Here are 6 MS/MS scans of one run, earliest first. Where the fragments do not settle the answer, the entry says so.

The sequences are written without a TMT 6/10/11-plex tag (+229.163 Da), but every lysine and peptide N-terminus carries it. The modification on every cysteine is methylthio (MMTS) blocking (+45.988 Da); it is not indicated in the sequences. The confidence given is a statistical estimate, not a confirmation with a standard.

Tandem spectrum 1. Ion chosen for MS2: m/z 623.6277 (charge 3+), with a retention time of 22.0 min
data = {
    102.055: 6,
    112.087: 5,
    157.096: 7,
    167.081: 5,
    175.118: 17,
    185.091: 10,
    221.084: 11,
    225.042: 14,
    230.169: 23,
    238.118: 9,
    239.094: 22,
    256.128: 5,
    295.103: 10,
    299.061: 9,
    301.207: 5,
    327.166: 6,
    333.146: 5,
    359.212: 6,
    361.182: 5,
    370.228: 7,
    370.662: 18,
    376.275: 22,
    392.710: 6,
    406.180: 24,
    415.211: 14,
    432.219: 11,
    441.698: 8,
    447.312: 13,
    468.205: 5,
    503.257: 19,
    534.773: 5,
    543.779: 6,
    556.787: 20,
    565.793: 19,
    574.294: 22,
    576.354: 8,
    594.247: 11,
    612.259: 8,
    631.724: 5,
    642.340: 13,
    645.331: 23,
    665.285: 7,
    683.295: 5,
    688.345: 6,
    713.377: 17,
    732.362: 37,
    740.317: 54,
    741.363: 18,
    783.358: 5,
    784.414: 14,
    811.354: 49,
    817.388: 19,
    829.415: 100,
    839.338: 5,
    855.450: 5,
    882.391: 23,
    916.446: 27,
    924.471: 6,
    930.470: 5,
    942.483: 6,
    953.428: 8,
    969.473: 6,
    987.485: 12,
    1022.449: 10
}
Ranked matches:
#1 AS[Phospho]GSAGAAASPSAAAAGER, secure, 99%
Monoisotopic mass: 1867.8628 Da | Precursor mass error: -0.8 ppm | Order not shown by the fragments: G3-S4, G17-E18
What each peak is: y1 = 175.118; y3 = 361.182; y4 = 432.219; y5 = 503.257; y6 = 574.294; y7 = 645.331; y8 = 732.362; y9 = 829.415; y9^2+ = 415.211; y10 = 916.446; y11 = 987.485; b1 = 301.207; b2 = 468.205; b4 = 612.259; b5 = 683.295; b6 = 740.317; b7 = 811.354; b8 = 882.391; b9 = 953.428; y11-18 = 969.473; b2-98 = 370.228; b4-18 = 594.247; b5-18 = 665.285; b6-98 = 642.340; b7-98 = 713.377; b8-98 = 784.414; b9-98 = 855.450; b10-98 = 942.483; b10-18 = 1022.449; a7 = 783.358; internal-SP-28 = 157.096; internal-SP-18 = 167.081; internal-SP = 185.091; internal-ASP-18 = 238.118; internal-ASP = 256.128; internal-AASP = 327.166; imm E = 102.055; imm R-17 = 112.087; whole tag = 230.169

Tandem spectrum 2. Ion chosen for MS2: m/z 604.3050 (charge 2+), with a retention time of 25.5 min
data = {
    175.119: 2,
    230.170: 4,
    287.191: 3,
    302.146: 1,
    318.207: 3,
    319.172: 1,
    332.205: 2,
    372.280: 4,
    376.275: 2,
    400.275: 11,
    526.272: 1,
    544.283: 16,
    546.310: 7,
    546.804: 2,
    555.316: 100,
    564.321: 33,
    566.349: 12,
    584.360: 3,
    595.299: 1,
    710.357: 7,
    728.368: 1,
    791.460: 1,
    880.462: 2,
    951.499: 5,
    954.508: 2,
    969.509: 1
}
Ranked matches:
#1 GLPS[Phospho]PQGSR, secure, 99%
Monoisotopic mass: 1206.5961 Da | Precursor mass error: -0.5 ppm | Order not shown by the fragments: P3-S4, P5-Q6, G7-S8
What each peak is: y1 = 175.119; y3 = 319.172; y5 = 544.283; b1 = 287.191; b2 = 400.275; y3-17 = 302.146; y5-18 = 526.272; y7-98 = 710.357; b4-98 = 566.349; b6-98 = 791.460; a2 = 372.280; precursor-98^2+ = 555.316; precursor-18^2+ = 595.299; whole tag = 230.170

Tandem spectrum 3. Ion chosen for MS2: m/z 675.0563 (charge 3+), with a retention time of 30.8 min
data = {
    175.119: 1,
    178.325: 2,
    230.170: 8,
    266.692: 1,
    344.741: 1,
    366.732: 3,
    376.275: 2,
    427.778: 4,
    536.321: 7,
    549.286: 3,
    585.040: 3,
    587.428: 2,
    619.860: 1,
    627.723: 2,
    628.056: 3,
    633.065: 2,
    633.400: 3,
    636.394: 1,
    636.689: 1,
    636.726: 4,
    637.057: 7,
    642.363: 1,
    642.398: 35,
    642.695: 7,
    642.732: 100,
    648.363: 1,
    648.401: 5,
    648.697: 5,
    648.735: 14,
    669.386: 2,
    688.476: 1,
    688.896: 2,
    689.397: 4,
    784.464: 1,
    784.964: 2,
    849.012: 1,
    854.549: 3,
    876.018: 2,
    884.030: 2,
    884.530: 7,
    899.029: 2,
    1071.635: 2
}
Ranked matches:
#1 KTPS[Phospho]PIEAERK, secure, 99%
Monoisotopic mass: 2022.1483 Da | Precursor mass error: -0.6 ppm | Order not shown by the fragments: P3-S4, P5-E7, A8-E9
What each peak is: y1 = 376.275; y2^2+ = 266.692; y4^2+ = 366.732; y7 = 1071.635; y7^2+ = 536.321; b1 = 587.428; b2 = 688.476; b2^2+ = 344.741; b4-98 = 854.549; b4-98^2+ = 427.778; precursor-98^3+ = 642.398; precursor-17^3+ = 669.386; whole tag = 230.170

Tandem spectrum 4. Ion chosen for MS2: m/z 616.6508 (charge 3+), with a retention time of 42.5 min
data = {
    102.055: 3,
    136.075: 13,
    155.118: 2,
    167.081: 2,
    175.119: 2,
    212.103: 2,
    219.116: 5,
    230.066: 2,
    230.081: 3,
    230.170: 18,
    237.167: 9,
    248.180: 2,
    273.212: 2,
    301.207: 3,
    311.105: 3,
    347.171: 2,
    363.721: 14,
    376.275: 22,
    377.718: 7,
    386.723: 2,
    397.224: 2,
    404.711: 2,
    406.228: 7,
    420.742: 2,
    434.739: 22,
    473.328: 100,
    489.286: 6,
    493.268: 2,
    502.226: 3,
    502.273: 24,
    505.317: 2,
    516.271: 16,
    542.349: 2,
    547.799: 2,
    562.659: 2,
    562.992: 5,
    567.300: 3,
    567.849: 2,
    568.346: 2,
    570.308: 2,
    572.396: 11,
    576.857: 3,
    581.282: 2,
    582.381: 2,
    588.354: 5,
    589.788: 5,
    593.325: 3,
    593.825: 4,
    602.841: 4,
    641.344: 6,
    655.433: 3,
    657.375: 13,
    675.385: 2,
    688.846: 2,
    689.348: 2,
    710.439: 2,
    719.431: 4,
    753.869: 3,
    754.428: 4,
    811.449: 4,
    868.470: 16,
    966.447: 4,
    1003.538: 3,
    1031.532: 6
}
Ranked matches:
#1 ASTVS[Phospho]PGGYM[Oxidation]VPK, secure, 99%
Monoisotopic mass: 1846.9306 Da | Precursor mass error: -0.0 ppm | Order not shown by the fragments: S2-T3, S5-G8
What each peak is: y1 = 376.275; y2 = 473.328; y2^2+ = 237.167; y3 = 572.396; y4 = 719.431; b1 = 301.207; b3 = 489.286; b4 = 588.354; b8 = 966.447; y4-64 = 655.433; b5-98 = 657.375; b6-98 = 754.428; b7-98 = 811.449; b8-98 = 868.470; b9-98 = 1031.532; a1 = 273.212; internal-PGG = 212.103; internal-YM[Oxidation] = 311.105; imm Y = 136.075; whole tag = 230.170

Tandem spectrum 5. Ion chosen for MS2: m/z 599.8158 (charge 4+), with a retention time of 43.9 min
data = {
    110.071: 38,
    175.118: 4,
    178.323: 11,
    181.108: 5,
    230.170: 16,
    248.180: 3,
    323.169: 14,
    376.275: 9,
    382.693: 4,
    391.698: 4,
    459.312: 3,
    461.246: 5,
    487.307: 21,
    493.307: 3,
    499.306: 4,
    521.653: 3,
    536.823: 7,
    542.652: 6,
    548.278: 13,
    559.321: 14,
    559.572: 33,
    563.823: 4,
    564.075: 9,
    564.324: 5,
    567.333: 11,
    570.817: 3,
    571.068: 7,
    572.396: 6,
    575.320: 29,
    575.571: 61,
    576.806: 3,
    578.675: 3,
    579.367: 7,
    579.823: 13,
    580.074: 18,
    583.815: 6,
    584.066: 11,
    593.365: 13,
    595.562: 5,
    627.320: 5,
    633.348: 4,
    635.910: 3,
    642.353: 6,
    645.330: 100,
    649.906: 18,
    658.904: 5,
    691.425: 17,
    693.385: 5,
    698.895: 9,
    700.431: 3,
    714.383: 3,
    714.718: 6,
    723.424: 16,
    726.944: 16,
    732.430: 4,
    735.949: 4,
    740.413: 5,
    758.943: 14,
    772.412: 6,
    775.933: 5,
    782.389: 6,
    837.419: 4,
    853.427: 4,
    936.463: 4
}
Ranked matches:
#1 T[Phospho]VSKESLLM[Oxidation]AHPSTQGR, favoured, 70%
#2 TVS[Phospho]KESLLM[Oxidation]AHPSTQGR, outside chance, 25%
What each peak is (best match): y1 = 175.118; y4 = 461.246; y5 = 548.278; y6 = 645.330; y6^2+ = 323.169; y7 = 782.389; y7^2+ = 391.698; y8 = 853.427; b7^2+ = 642.353; b8^2+ = 698.895; b9^2+ = 772.412; y6-18 = 627.320; y7-18^2+ = 382.693; y9-64 = 936.463; b3-98 = 499.306; b5-98^2+ = 493.307; b6-98^2+ = 536.823; b6-18^2+ = 576.806; b7-98^2+ = 593.365; b7-18^2+ = 633.348; b8-98^2+ = 649.906; b9-98^2+ = 723.424; b10-98^2+ = 758.943; precursor-98^4+ = 575.320; precursor-64^4+ = 583.815; precursor-17^4+ = 595.562; internal-KE-28 = 459.312; internal-KE = 487.307; imm H = 110.071; whole tag = 230.170; precursor-98^4+ 13C = 575.571; precursor-64^4+ 13C = 584.066

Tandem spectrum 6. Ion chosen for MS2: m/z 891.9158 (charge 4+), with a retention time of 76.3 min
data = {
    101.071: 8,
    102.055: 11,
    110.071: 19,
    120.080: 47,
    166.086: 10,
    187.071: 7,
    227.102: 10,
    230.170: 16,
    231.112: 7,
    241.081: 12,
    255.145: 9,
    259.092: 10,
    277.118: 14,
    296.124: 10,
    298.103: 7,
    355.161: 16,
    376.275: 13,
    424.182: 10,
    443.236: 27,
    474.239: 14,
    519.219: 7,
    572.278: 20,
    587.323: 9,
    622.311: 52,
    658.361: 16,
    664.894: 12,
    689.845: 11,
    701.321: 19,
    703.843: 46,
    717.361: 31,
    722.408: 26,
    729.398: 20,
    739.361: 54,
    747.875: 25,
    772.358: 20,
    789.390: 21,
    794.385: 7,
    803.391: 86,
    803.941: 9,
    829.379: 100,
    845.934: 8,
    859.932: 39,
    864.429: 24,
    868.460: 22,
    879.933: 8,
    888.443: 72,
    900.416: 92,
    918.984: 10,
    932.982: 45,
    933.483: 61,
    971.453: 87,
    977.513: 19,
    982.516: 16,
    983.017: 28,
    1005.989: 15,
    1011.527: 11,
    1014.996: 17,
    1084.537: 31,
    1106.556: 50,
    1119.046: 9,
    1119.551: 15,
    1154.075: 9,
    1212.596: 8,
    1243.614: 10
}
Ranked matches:
#1 DSLGDFIEHYAQLGPSS[Phospho]PEQLAAGAEEGGGPR, favoured, 80%
#2 DSLGDFIEHYAQLGPS[Phospho]SPEQLAAGAEEGGGPR, outside chance, 15%
What each peak is (best match): y5 = 443.236; y6 = 572.278; y7 = 701.321; y8 = 772.358; y9 = 829.379; y10 = 900.416; y11 = 971.453; y12 = 1084.537; y13 = 1212.596; b5 = 717.361; b6 = 864.429; b7 = 977.513; b8 = 1106.556; b9 = 1243.614; b9^2+ = 622.311; b10^2+ = 703.843; b11^2+ = 739.361; b12^2+ = 803.391; b13^2+ = 859.932; b14^2+ = 888.443; y2-17 = 255.145; b12-18^2+ = 794.385; b14-17^2+ = 879.933; b17-98^2+ = 1014.996; internal-EG = 187.071; internal-PE = 227.102; internal-EE-18 = 241.081; internal-EE = 259.092; internal-PEQ = 355.161; imm Q = 101.071; imm E = 102.055; imm H = 110.071; imm F = 120.080; whole tag = 230.170

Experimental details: Origin (species): Mus musculus. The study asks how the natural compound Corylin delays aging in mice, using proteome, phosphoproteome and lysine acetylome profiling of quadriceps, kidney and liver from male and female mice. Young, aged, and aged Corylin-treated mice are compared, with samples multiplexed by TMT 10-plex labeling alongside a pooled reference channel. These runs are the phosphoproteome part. Tissue proteins extracted, trypsin digested, TMT 10-plex labeled and pooled; acetyl-lysine immunoaffinity enrichment, then TiO2 phosphopeptide enrichment of flow-through; 2D nanoLC-MS/MS on Dionex UltiMate 3000 with Orbitrap Fusion Lumos, MS2 quantification. Conditions of this sample: strain: C57BL/6J; material: quadriceps muscle; extract: TiO2 phosphopeptide enrichment (acetyl-lysine flow-through); sex: female; mixed groups: young, aged, aged + Corylin, pooled reference. Peptides were generated by digestion with trypsin. Tandem mass spectra were obtained on Orbitrap Fusion Lumos.